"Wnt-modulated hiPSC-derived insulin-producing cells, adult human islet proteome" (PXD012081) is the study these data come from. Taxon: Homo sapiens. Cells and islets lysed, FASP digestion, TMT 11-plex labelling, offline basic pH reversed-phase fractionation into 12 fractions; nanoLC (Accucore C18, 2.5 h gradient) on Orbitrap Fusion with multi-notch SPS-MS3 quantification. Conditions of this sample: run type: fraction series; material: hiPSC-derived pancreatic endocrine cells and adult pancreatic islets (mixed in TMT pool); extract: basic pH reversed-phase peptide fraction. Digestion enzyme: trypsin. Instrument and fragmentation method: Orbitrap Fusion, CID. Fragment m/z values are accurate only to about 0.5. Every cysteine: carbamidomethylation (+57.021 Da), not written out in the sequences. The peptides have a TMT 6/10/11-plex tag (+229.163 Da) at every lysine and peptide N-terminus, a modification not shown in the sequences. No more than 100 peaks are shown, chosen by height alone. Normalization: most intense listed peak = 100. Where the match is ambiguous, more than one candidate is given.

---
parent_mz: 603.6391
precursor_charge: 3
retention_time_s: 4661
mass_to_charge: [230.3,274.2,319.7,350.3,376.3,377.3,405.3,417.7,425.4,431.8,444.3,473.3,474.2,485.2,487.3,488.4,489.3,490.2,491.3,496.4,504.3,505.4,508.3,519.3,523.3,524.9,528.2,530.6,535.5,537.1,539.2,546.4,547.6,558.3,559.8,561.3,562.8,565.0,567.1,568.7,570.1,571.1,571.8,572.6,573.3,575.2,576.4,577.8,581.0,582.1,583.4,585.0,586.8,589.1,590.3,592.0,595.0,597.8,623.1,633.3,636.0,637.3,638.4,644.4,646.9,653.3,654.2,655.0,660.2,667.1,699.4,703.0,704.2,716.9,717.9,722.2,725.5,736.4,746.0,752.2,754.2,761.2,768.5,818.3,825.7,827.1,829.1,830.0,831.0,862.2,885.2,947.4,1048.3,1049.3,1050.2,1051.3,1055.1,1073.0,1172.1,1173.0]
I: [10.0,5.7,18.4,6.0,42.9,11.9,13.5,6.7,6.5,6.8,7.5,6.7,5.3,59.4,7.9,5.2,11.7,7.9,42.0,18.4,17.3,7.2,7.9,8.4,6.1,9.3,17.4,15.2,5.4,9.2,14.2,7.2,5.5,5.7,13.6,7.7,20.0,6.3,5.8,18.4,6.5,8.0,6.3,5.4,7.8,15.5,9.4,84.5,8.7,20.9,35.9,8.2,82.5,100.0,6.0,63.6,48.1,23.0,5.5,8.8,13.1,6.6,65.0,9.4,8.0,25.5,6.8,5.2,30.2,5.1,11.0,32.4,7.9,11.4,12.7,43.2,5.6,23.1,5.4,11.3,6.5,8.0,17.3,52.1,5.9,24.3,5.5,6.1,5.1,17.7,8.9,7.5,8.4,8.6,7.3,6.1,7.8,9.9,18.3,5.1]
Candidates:
1. GSLDPYEGQEVMVR (90%)
Chemical formula: C75[13C]4H126N19[15N]O26S; Calculated monoisotopic mass: 1807.8977 Da; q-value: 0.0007; Protein: Platelet-activating factor acetylhydrolase 2, cytoplasmic (PAFAH2, Q99487); Observed mass: 1807.895 Da; Order not fixed by the main ion series: G1-P5, V13-R14
Peak labels:
274.2 y_2
405.3 y_3
504.3 y_4
633.3 y_5
947.4 y_8
699.4 b_5
496.4 b_7++
524.9 b_8++
589.1 b_9++
703.0 b_11++
768.5 b_12++
644.4 b_10-H2O++
818.3 b_13++ or y_7
597.8 parent-H2O+++
505.4 y_4 13C